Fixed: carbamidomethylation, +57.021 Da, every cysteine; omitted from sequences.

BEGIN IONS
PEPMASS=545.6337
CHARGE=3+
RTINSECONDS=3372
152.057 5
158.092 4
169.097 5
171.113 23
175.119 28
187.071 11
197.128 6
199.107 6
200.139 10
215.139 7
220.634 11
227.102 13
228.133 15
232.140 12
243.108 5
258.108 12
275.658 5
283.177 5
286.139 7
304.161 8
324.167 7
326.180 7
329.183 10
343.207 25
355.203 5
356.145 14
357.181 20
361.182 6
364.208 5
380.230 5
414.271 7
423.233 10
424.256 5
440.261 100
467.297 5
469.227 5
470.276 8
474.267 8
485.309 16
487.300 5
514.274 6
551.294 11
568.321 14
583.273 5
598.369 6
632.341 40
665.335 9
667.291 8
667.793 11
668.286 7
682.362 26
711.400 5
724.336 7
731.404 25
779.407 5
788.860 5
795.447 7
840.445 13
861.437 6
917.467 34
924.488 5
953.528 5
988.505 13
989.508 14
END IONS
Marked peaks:
- 175.119: y1
- 343.207: y3
- 440.261: y4
- 220.634: y4++
- 568.321: y5
- 682.362: y6
- 795.447: y7
- 924.488: y8
- 200.139: b2
- 414.271: b4
- 485.309: b5
- 711.400: b7
- 840.445: b8
- 953.528: b9
- 158.092: y1-NH3
- 326.180: y3-NH3
- 423.233: y4-NH3
- 551.294: y5-NH3
- 665.335: y6-NH3
- 467.297: b5-H2O
- 169.097: AP internal
- 197.128: LT-H2O internal
- 199.107: PE-CO internal
- 215.139: LT internal
- 227.102: PE internal
- 228.133: LN internal
- 243.108: NQ internal
- 356.145: PEE internal
- 469.227: PEEL internal
- 583.273: PEELN internal
Ranking:
1. AKLTAPEELNQPPAR, probability 99%
Modified residues: none | Molecular formula: C71H119N21O23 | Theoretical neutral mass: 1633.8788 Da | Matched intensity: 53% | Cleavages seen: 10 of 14 | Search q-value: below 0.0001 | Protein's organism: Ruegeria pomeroyi | Precursor neutral mass: 1633.879 Da | Order taken from the database: A1-K2, L3-T4, P6-E7, P13-A14

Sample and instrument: Species listed for the study: Alteromonas macleodii and Ruegeria pomeroyi DSS-3. Sample conditions: strain: DSS-3; material: cells; medium: glucose + acetate. Protease used: trypsin. Mass spectrometer: Orbitrap Fusion.